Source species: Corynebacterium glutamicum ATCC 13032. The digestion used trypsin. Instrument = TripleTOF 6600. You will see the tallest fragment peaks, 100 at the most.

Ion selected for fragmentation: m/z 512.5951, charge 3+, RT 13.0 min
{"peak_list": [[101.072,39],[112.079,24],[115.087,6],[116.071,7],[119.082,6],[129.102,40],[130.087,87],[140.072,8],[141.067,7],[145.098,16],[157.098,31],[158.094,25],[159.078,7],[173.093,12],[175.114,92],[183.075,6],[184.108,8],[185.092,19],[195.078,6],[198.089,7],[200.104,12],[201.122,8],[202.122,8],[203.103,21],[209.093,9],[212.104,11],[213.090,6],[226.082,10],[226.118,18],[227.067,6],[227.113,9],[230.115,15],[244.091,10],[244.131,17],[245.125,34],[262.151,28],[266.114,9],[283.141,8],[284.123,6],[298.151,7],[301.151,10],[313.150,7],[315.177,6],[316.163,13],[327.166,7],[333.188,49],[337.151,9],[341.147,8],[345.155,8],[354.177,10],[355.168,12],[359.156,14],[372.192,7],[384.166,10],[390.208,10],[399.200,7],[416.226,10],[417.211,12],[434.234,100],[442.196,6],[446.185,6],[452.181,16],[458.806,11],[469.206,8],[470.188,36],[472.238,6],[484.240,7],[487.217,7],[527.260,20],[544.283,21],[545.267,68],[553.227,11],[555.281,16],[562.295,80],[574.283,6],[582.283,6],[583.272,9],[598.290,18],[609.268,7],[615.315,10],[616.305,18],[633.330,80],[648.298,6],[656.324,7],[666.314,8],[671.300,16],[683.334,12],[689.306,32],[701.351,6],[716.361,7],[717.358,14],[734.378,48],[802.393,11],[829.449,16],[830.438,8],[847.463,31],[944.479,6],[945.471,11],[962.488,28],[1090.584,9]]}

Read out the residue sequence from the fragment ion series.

The precursor is at m/z 512.5951, its charge is 3+, and its neutral mass is 1534.763 Da.

Take water plus a proton (19.018) as the start and read the y series from the C-terminus:
y2 262.151: +243.133 = tentatively D + K, or R + S, order unknown
y3 333.188: +71.037 = A
y4 434.234: +101.046 = T
y5 562.295: +128.061 = Q
y6 633.330: +71.035 = A
y7 734.378: +101.048 = T
y8 847.463: +113.085 = L/I
y9 962.488: +115.025 = D
y10 1090.584: +128.096 = K
Whole peptide (MH+) minus the last y ion: 445.19 = an unassigned stretch

Beginning at a proton (1.007), read the b ions from the N-terminus:
b2 203.103: +202.096 = tentatively A + M, or C + V, or T + T, order unknown
b4 446.185: +243.082 = tentatively D + Q, or E + N, or G + W, order unknown
b5 574.283: +128.098 = K
b6 689.306: +115.023 = D
b7 802.393: +113.087 = L/I

What the steps support is (202.096 Da)(243.082 Da)KDLTAQTA(243.133 Da); they leave the rest open. Read L as L or I.

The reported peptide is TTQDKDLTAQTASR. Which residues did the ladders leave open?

The gap of 202.096 is TT, calculated 202.095.
The gap of 243.082 is QD, calculated 243.086.
The gap of 243.133 is SR, calculated 243.133.
The whole peptide comes to 1534.759 Da, against 1534.763 measured.

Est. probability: 99%
Fragment matches: y2 +SR (262.151), y3 +A (333.188), y4 +T (434.234), y5 +Q (562.295), y6 +A (633.330), y7 +T (734.378), y8 +L (847.463), y9 +D (962.488), y10 +K (1090.584), b2 +TT (203.103), b4 +QD (446.185), b5 +K (574.283), b6 +D (689.306), b6 2+ (345.155), b7 +L (802.393), y1-NH3 (158.094), y2-NH3 (245.125), y3-H2O (315.177), y3-NH3 (316.163), y4-H2O (416.226), y4-NH3 (417.211), y5-H2O (544.283), y5-NH3 (545.267), y6-H2O (615.315), y6-NH3 (616.305), y7-H2O (716.361), y7-NH3 (717.358), y8-H2O (829.449), y8-NH3 (830.438), y9-H2O (944.479), y9-NH3 (945.471), b2-H2O (185.092), b3-H2O (313.150), b6-H2O (671.300), internal-TA-CO (145.098), internal-TA (173.093), internal-AQ (200.104), internal-TQ-H2O (212.104), internal-TQ (230.115), internal-QD (244.091), internal-DK (244.131), internal-TAQ-H2O (283.141), internal-TAQ (301.151), internal-DKD (359.156), internal-DKDL (472.238), internal-QDKD (487.217), imm(Q) (101.072)